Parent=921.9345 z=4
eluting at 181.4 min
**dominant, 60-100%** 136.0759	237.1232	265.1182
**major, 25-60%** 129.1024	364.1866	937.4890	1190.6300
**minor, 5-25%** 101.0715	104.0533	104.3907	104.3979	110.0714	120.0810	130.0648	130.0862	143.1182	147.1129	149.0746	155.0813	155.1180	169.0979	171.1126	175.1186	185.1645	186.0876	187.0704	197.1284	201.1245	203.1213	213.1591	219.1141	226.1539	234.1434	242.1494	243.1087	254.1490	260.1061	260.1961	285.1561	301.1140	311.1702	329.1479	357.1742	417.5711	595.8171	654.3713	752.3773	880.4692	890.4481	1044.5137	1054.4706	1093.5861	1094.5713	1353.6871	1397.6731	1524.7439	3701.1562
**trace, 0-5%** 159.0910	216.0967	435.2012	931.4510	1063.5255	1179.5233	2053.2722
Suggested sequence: TYVMQNADGQVQETHSVSAGLDYPGVGPEHAWLK
Confidence: 90%
Other contenders: -
Bonds covered: 10 of 33; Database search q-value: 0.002; Protein: Tryptophan synthase beta chain (trpB, Q7WD04); Residues: 289-322; Precursor neutral mass: 3683.709 Da; Stretches of unproven order: T1-Y2, M4-D22, G25-V26, P28-E29, H30-W32
Peak identities: 101.0715 -> immonium Q, 104.0533 -> immonium M, 110.0714 -> immonium H, 129.1024 -> y1-18, 130.0862 -> y1-17, 136.0759 -> immonium Y, 143.1182 -> GL-28 internal, 147.1129 -> y1, 155.0813 -> PG internal, 159.0910 -> immonium W, 171.1126 -> GL internal, 186.0876 -> NA internal, 187.0704 -> AD internal, 216.0967 -> SAG internal, 237.1232 -> a2, 242.1494 -> AGL internal, 243.1087 -> QN internal, 254.1490 -> PGV internal, 260.1061 -> MQ internal, 260.1961 -> y2, 265.1182 -> b2, 285.1561 -> GQV internal, 301.1140 -> NAD internal, 311.1702 -> PGVG internal, 357.1742 -> VQE internal, 364.1866 -> b3, 435.2012 -> PEHA internal, 595.8171 -> y11^2+, 654.3713 -> y5, 880.4692 -> y7, 937.4890 -> y8, 1093.5861 -> y10, 1190.6300 -> y11, 1353.6871 -> y12

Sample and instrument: The sample analysed here came from Bordetella bronchiseptica. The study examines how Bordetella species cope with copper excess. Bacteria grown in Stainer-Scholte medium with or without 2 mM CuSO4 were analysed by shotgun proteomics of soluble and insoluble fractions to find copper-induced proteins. Experimental condition: material: cells; medium: Stainer-Scholte medium. For digestion, trypsin was used. Analysis was carried out on Q Exactive.